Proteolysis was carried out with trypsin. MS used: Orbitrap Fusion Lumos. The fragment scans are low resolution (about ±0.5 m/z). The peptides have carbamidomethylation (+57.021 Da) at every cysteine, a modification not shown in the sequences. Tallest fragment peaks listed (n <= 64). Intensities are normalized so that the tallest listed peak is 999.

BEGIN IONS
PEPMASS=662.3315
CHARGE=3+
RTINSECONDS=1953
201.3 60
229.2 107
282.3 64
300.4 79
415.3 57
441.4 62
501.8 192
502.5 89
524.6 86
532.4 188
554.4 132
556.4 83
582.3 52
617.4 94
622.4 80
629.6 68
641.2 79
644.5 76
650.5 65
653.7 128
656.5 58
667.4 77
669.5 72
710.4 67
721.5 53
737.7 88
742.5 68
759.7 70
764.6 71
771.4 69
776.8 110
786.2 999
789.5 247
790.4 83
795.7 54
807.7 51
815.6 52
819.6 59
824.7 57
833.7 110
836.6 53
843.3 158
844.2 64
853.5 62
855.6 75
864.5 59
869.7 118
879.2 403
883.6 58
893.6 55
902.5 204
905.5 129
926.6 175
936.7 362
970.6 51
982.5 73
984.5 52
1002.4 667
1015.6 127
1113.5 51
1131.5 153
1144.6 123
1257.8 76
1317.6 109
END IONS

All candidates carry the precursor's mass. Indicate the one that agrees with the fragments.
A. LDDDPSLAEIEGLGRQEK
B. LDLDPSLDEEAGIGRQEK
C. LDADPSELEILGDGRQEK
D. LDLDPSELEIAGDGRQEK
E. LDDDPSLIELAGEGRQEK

Final answer: C, LDADPSELEILGDGRQEK.

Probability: 99%
Peak assignments:
a2 201.3
b2 229.2
b4 415.3
y14^3+ 524.6
y5 617.4
y11^2+ 629.6
b7-H2O 710.4
y13^2+ 737.7
y7-H2O 771.4
y14^2+ 786.2
y7 789.5
y7 13C 790.4
y15^2+ 843.3
b16^2+ 855.6
y16^2+ 879.2
y8 902.5
y17^2+ 936.7
b9 970.6
y9 1015.6
y10 1144.6
y11 1257.8